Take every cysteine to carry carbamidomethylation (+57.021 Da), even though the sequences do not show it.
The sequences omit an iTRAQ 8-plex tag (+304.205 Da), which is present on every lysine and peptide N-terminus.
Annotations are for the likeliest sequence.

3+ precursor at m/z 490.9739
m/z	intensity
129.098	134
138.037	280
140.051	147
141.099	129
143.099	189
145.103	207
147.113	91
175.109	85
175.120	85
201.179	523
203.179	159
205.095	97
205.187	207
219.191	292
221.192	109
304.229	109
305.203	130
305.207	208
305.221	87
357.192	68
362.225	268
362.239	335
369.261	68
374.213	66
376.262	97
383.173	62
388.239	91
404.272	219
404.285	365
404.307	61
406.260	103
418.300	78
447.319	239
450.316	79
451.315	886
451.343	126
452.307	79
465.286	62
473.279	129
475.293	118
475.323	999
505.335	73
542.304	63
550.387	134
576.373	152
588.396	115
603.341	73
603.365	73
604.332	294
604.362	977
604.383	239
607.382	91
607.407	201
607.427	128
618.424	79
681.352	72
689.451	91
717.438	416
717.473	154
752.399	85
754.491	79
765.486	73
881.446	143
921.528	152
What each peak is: 451.315 = y1, 550.387 = y2, 607.407 = y3, 754.491 = y4, 362.239 = b1, 475.323 = b2, 604.362 = b3, 717.438 = b4, 921.528 = b6, 447.319 = a2, 576.373 = a3, 689.451 = a4
Call: GLELFGVK
Conf.: 99%
Could also be: none
Modified residues: only the fixed ones
Calculated monoisotopic mass: 1469.9067 Da
Explained intensity: 39%
Bonds covered: 7 of 7
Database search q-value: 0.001
Neutral mass: 1469.900 Da

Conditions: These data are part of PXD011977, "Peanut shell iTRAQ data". Origin (species): Arachis hypogaea. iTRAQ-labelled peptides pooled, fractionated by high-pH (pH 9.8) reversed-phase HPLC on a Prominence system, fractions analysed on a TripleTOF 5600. Sample conditions: run type: fraction series; material: shell; extract: high-pH reversed-phase peptide fraction; itraq channels: mixed treatment conditions. enzyme=trypsin. Spectra were acquired on TripleTOF 5600.